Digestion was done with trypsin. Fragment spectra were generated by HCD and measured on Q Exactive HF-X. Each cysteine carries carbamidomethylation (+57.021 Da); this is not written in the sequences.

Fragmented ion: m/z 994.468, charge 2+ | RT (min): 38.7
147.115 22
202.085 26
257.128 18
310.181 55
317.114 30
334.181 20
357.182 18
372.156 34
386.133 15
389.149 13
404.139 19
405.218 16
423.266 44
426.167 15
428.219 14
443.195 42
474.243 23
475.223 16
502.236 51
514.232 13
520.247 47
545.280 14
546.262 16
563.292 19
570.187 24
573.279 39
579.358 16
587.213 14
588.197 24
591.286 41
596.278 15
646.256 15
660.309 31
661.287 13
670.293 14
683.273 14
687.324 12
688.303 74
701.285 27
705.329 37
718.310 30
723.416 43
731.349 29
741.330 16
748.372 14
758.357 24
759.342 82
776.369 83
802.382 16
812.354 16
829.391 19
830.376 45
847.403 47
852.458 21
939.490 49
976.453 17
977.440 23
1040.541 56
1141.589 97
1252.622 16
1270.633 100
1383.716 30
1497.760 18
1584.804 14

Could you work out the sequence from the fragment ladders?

Taking the precursor at m/z 994.468 with its charge of 2+, we get a neutral mass of 1986.921 Da.

Starting from water plus a proton (19.018), the y series reads from the C-terminus:
y1 147.115: +128.097 = K
y2 310.181: +163.066 = Y
y3 423.266: +113.085 = L/I
y? 579.358: +156.092 = a gap, perhaps R, or G + V
y? 723.416: +144.058 = a gap, perhaps G + S
y? 852.458: +129.042 = E
y? 939.490: +87.032 = S
y? 1040.541: +101.051 = T
y? 1141.589: +101.048 = T
y? 1270.633: +129.044 = E
y? 1383.716: +113.083 = L/I
y? 1497.760: +114.044 = N
y? 1584.804: +87.044 = S
From the last y ion to the whole peptide (MH+): 403.12 = an unresolved gap

b series | from N-terminus | start H+ (1.007):
b2 202.085: +201.078 = a gap, perhaps N + S
b3 317.114: +115.029 = D
b? 718.310: +401.196 = an unresolved gap

b 317.114 plus y 1584.804 differs from the neutral mass plus two protons by 87.02 = S

The steps fix <201.078>DSSNLETTSE<144.058><156.092>LYK, where a mass stands for residues that they leave open. I and L are not distinguished.

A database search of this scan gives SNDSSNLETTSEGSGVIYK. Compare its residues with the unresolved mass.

SN weighs 201.075, for the gap of 201.078.
GS weighs 144.053, for the gap of 144.058.
GV weighs 156.090, for the gap of 156.092.
Calculated mass 1986.902 Da; observed 1986.921 Da.

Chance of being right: 0.90
Interpreted peaks:
1270.633	y12
1141.589	y11
1040.541	y10
310.181	y2
939.490	y9
423.266	y3
723.416	y7
1383.716	y13
317.114	b3
718.310	b7
701.285	b7-NH3
202.085	b2
588.197	b6-NH3
147.115	y1
852.458	y8
357.182	int(NLE)
1497.760	y14
1252.622	y12-H2O
579.358	y5
386.133	b4-H2O
587.213	b6-H2O
1584.804	y15